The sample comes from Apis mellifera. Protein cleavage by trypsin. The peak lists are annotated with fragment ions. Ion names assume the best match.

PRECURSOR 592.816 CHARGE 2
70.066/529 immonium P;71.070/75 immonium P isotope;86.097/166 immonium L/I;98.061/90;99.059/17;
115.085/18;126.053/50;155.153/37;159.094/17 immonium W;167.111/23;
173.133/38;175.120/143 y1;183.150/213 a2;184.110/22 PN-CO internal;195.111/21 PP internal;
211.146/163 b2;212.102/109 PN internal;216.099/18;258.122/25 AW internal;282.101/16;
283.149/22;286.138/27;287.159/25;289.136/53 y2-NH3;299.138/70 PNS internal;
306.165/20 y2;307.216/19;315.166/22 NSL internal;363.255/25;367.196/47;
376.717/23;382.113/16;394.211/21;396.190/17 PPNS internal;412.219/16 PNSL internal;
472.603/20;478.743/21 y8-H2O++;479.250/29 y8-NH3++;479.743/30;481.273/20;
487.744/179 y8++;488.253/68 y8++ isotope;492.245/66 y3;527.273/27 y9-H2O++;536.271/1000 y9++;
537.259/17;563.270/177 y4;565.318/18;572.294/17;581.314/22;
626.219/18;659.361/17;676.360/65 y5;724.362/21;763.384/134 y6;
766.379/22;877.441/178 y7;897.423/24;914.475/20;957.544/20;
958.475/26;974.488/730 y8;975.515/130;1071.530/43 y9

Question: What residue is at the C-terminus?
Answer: Arginine (R).

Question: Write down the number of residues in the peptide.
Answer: The peptide is 10 residues long.

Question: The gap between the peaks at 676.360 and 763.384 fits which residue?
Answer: A difference of 87.024 is observed; it matches serine (S), residue mass 87.032.

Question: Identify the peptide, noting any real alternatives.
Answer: {"IPPNSLAWMR": "confident, 99%"}

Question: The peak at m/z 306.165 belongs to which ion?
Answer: m/z 306.165 is due to y2, that is, the last 2 residues (MR), charge 1+.